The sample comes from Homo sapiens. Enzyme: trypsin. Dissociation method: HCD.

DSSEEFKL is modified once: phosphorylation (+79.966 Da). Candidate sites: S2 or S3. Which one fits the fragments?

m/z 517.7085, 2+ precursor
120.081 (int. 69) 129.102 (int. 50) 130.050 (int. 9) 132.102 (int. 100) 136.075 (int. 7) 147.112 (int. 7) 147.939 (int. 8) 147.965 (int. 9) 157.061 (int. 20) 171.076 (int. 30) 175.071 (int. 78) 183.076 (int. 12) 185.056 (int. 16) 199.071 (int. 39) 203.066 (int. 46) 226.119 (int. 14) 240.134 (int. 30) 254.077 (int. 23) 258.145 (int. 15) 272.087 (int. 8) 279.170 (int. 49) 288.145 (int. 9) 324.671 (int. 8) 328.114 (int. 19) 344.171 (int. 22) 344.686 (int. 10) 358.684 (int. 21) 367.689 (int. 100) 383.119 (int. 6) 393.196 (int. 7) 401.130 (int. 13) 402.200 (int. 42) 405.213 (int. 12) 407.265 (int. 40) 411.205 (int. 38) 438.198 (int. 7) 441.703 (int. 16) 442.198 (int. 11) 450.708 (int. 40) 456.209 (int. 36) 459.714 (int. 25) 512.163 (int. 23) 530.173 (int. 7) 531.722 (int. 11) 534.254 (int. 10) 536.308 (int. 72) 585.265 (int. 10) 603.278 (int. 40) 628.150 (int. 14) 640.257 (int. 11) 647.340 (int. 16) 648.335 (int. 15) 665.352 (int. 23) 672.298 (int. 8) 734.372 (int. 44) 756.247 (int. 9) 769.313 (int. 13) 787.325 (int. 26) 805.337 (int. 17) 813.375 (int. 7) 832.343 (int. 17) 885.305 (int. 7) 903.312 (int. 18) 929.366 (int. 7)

It is S3, and not S2, that fits b2 at 203.066 and y6 at 832.343. It is on S3, making the peptide DSS[+79.9663]EEFKL.

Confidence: high, 85%
Could also be: DSS[+79.9663]EEKFL (very low, 10%)
Peaks accounted for (top candidate):
mz,ion
132.102,y1
407.265,y3
536.308,y4
665.352,y5
832.343,y6
203.066,b2
628.150,b5
903.312,b7
647.340,y5-18
734.372,y6-98
367.689,y6-98^2+
411.205,y7-98^2+
185.056,b2-18
272.087,b3-98
401.130,b4-98
530.173,b5-98
805.337,b7-98
885.305,b7-18
175.071,a2
405.213,internal EFK
534.254,internal EEFK
120.081,immonium F